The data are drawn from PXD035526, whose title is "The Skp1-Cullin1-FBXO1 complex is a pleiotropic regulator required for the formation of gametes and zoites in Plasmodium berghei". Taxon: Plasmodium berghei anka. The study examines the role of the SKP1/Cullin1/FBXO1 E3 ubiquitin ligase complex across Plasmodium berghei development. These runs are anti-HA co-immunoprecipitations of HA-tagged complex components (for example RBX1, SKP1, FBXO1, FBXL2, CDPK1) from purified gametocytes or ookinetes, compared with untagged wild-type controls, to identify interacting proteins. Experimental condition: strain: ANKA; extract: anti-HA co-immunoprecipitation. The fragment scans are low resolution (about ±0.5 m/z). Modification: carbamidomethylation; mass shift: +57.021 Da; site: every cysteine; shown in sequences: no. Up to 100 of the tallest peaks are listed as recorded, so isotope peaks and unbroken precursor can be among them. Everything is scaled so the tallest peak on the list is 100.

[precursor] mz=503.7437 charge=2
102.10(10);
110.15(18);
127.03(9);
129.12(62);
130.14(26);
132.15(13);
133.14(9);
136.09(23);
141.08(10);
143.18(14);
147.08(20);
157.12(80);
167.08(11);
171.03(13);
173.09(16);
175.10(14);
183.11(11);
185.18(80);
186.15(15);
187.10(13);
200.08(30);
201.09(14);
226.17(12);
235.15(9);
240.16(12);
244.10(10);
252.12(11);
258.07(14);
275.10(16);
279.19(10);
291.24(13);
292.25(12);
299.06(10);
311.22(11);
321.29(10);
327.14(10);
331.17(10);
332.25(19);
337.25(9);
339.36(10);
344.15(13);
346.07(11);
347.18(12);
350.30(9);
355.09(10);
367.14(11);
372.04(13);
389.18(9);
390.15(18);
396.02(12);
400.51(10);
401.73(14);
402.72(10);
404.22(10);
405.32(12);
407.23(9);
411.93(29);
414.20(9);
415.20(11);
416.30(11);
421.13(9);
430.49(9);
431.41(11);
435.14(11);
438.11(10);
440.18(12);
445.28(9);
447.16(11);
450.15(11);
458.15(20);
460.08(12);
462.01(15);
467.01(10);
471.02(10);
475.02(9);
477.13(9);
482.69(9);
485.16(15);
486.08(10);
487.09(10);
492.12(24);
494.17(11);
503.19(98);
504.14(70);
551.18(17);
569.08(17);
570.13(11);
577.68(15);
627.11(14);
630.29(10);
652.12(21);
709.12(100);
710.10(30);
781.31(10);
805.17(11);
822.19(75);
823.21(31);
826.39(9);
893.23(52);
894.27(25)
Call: IALGCCGQK (0.99)
Formula: C40H71N13O13S2 | Calculated mass: 1005.4736 Da | Bonds covered: 8 of 8 | Observed mass: 1005.473 Da
Assignments:
129.12  y1-H2O
147.08  y1
157.12  a2
167.08  b2-H2O
185.18  b2
275.10  y2
332.25  y3
355.09  b4 or y6^2
492.12  y4
652.12  y5
709.12  y6
710.10  y6 M+1
822.19  y7
823.21  y7 M+1
893.23  y8
894.27  y8 M+1